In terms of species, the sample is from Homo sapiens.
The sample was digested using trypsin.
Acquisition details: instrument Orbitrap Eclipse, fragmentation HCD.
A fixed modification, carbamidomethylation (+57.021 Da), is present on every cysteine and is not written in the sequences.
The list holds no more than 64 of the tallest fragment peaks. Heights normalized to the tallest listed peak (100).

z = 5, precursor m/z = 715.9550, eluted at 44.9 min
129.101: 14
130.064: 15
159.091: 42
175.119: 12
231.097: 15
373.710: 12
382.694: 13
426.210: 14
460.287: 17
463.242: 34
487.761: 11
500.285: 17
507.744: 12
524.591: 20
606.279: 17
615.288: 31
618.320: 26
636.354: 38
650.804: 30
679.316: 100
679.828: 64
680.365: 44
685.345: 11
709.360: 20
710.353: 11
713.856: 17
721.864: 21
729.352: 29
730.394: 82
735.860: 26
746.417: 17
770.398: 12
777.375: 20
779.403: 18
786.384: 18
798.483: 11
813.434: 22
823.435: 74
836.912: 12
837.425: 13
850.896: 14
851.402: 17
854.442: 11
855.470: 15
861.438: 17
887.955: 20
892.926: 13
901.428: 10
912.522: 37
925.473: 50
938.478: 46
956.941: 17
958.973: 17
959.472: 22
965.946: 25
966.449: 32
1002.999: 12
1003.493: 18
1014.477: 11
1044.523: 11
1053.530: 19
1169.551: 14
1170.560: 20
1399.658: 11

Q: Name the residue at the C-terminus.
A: R = arginine.

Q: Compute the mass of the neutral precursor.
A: 3574.739 Da, where the mass equals 5 times (m/z − 1.00728).

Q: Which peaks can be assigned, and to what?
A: y1 +R 175.119; y4 +ALT 460.287; y7 +PLQ 798.483; y9 +GG 912.522; y13++ 636.354; y15++ +TS 730.394; y16++ +W 823.435; y17++ +E 887.955; y18++ +T 938.478; y19++ +E 1002.999; y20++ +T 1053.530; b6++ 382.694; b7 +S 851.402; b7++ 426.210; b8 +Y 1014.477; b8++ 507.744; b10++ +SQ 615.288; b11++ +A 650.804; b12++ +G 679.316; b13++ +I 735.860; b14++ +T 786.384; b14+++ 524.591; b15++ +E 850.896; b16++ +T 901.428; b17++ +E 965.946; y20-H2O++ 1044.523; b5-H2O 618.320; b10-H2O++ 606.279; b14-H2O++ 777.375; b16-NH3++ 892.926; b17-H2O++ 956.941; internal-TE 231.097; immonium W 159.091; b17++ 13C 966.449; y19++ 13C 1003.493

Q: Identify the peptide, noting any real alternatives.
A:
  RVEHNQSYSQAGITETEWTSGSSKGGPLQALTR	0.99

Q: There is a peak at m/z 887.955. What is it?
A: m/z 887.955 is labelled y17++, which refers to the last 17 residues (EWTSGSSKGGPLQALTR), charge 2+.